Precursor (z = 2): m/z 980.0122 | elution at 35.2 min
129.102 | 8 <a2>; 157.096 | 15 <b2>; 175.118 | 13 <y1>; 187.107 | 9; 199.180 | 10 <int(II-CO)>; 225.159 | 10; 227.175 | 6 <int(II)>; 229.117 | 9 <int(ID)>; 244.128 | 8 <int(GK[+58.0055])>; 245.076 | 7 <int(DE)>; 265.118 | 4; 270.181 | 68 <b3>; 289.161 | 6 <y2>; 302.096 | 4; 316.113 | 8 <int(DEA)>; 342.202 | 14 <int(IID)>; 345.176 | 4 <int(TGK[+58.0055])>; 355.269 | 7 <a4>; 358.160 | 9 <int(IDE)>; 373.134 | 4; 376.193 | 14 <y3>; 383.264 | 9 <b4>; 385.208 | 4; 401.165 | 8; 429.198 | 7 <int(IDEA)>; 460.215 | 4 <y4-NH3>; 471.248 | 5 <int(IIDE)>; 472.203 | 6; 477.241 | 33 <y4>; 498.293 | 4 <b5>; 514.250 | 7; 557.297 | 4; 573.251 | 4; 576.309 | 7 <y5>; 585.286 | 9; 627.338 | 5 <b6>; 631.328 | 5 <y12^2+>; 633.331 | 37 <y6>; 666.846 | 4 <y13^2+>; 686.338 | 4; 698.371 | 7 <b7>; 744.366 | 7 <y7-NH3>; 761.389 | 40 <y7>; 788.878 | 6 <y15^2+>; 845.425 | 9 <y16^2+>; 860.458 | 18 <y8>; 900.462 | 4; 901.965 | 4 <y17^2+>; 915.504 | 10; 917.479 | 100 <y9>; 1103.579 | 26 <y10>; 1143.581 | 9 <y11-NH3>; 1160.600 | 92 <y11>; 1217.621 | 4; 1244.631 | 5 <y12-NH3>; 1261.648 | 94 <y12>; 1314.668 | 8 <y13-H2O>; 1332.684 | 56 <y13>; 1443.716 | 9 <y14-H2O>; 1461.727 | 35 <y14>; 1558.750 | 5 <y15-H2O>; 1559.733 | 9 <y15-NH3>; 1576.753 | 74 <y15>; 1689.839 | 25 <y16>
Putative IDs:
1. GVIIDEATGK[+58.0055]GVQGVTSNR (moderate)

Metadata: This sample is of Prevotella intermedia ATCC 25611 = DSM 20706 origin. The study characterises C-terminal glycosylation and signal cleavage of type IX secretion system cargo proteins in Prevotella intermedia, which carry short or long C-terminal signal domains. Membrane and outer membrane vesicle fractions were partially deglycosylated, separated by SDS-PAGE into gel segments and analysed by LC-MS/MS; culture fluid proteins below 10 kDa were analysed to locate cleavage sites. Enzyme used for proteolysis: trypsin. The mass spectrometer used for acquisition was Orbitrap Fusion Lumos.